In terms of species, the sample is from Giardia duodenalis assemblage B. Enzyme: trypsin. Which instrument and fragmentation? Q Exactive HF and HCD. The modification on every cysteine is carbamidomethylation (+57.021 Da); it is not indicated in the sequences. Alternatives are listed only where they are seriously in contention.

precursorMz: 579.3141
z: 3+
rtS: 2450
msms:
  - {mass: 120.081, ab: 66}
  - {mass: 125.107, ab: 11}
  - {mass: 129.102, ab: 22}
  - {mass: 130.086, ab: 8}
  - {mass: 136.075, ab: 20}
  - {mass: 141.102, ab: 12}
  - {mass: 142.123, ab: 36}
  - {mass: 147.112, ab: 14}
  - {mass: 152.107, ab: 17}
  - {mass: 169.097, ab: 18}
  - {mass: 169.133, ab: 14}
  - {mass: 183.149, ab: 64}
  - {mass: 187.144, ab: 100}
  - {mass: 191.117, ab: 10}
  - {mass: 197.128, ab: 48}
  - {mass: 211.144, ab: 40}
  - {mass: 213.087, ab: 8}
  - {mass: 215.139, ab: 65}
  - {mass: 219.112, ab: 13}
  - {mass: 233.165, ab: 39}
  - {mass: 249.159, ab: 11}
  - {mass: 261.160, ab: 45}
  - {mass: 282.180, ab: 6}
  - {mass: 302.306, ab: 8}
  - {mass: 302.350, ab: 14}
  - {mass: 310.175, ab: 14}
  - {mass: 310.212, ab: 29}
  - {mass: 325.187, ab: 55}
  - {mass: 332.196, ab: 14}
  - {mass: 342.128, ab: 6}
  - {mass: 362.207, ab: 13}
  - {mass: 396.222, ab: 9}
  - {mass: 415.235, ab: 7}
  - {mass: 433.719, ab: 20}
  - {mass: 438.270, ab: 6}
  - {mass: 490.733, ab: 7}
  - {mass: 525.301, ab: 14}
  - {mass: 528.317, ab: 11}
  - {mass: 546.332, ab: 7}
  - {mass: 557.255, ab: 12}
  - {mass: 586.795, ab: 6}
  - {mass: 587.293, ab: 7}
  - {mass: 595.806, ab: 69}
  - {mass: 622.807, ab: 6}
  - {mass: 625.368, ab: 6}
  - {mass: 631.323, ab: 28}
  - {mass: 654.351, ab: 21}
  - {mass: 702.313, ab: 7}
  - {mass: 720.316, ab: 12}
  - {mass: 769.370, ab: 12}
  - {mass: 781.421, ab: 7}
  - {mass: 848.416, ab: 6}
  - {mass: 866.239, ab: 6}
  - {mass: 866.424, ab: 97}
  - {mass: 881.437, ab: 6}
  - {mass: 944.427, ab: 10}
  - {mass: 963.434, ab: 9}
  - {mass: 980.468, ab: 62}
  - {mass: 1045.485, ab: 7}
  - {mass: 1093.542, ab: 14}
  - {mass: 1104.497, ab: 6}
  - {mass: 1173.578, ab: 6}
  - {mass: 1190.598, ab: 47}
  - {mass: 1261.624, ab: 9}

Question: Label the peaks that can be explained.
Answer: y1 +K 147.112 | y2 +Y 310.175 | y3 +K 438.270 | y4 +S 525.301 | y5 +E 654.351 | y6 +D 769.370 | y7 +P 866.424 | y7²⁺ 433.719 | y8 +N 980.468 | y8²⁺ 490.733 | y9 +I 1093.542 | y10 +P 1190.598 | y10²⁺ 595.806 | y11 +A 1261.624 | y11²⁺ 631.323 | b2 +LT 215.139 | b5 +LFA 546.332 | y1-H2O 129.102 | y1-NH3 130.086 | y7-H2O 848.416 | y8-NH3 963.434 | y10-NH3 1173.578 | y10-H2O²⁺ 586.795 | y10-NH3²⁺ 587.293 | y11-NH3²⁺ 622.807 | b2-H2O 197.128 | b3-H2O 310.212 | b5-H2O 528.317 | b6-H2O 625.368 | a2 187.144 | internal AP-CO 141.102 | internal AP 169.097 | internal PI-CO 183.149 | internal FA-CO 191.117 | internal PI 211.144 | internal PD 213.087 | internal FA 219.112 | internal LF-CO 233.165 | internal LF 261.160 | internal API 282.180 | internal PIN 325.187 | internal LFA 332.196 | internal PDE 342.128 | internal TLF 362.207 | internal APIN 396.222 | internal PDESK 557.255 | internal PDESKY 720.316 | immonium F 120.081 | immonium Y 136.075

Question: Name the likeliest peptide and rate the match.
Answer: LTLFAPINPDESKYK [99%]

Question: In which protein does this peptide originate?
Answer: Wos2/ putative p23-like domain protein (QR46_4209, A0A132NP66), residues 68 to 82.